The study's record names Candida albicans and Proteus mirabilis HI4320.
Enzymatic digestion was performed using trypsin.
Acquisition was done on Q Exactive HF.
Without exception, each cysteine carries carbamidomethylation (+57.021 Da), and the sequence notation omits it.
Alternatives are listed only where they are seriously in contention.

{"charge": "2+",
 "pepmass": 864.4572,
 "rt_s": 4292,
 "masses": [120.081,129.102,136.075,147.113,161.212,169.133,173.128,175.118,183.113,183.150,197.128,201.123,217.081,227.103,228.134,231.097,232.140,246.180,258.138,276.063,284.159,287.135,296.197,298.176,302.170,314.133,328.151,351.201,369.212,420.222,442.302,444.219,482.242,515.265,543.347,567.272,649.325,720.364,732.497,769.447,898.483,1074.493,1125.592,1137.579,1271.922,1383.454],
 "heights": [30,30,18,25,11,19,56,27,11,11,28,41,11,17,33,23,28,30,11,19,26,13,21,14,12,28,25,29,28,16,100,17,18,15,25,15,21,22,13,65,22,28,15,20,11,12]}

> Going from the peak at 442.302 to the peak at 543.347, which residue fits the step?
The step is 101.045; threonine (T) has residue mass 101.048 and matches it.

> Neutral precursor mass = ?
Using (m/z − 1.00728) × 2, the mass is 1726.900 Da.

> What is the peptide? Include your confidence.
SLTETANIEPETPVVK
Assignment confidence: near certain, 99%

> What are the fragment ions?
y1 147.113, y2 246.180, y4 442.302, y5 543.347, y7 769.447, y8 898.483, b2 201.123, b3 302.170, y1-H2O 129.102, b2-H2O 183.113, b3-H2O 284.159, a2 173.128, int(TAN) 287.135, int(PVV) 296.197, int(TPV) 298.176, int(PET) 328.151

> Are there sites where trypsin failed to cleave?
Zero missed sites.

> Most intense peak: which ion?
m/z 442.302 = y4; the last 4 residues (PVVK), charge 1+.